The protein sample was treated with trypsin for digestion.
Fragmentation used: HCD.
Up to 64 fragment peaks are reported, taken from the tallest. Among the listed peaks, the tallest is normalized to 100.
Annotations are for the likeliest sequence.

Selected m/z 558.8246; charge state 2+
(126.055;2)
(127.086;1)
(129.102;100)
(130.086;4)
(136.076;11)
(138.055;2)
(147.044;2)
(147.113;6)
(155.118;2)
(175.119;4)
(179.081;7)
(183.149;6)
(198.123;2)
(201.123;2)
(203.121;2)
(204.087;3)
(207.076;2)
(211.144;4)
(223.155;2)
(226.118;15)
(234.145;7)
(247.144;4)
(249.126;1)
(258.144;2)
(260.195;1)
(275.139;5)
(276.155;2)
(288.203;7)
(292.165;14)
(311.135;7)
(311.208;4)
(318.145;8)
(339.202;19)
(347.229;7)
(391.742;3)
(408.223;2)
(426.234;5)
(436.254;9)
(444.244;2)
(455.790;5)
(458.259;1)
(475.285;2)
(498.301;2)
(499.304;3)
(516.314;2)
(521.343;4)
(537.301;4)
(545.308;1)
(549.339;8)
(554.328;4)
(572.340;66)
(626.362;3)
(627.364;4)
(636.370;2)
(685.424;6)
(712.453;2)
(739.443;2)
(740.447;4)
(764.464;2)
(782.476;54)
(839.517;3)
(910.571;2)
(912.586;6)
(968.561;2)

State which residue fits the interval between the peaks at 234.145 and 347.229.
The spacing comes out at 113.084. That corresponds to leucine or isoleucine (L/I), residue mass 113.084.

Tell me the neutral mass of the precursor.
The m/z less the proton mass (1.00728), all multiplied by 2, is 1115.635 Da.

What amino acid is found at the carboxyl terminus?
Lysine, written K.

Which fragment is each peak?
ion	m/z
y1 +K	147.113
y2 +S	234.145
y3 +I	347.229
y4 +Q	475.285
y5 +P	572.340
y6 +L	685.424
y7 +P	782.476
y7^2	391.742
y8 +K	910.571
y8^2	455.790
b1 +[+43.0058]-Y	207.076
b4 +KPL	545.308
y1-H2O	129.102
y1-NH3	130.086
y4-NH3	458.259
y5-H2O	554.328
y7-H2O	764.464
b2-NH3	318.145
a1	179.081
int(PL-CO)	183.149
int(PQ-CO)	198.123
int(IS)	201.123
int(PL)	211.144
int(PQ)	226.118
int(LPQ)	339.202
int(PQIS)	426.234
int(PLPQ)	436.254
int(PLPQI)	549.339
int(PLPQIS)	636.370
immonium Y	136.076

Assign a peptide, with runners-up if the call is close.
1. [+43.0058]-YKPLPQISK	0.99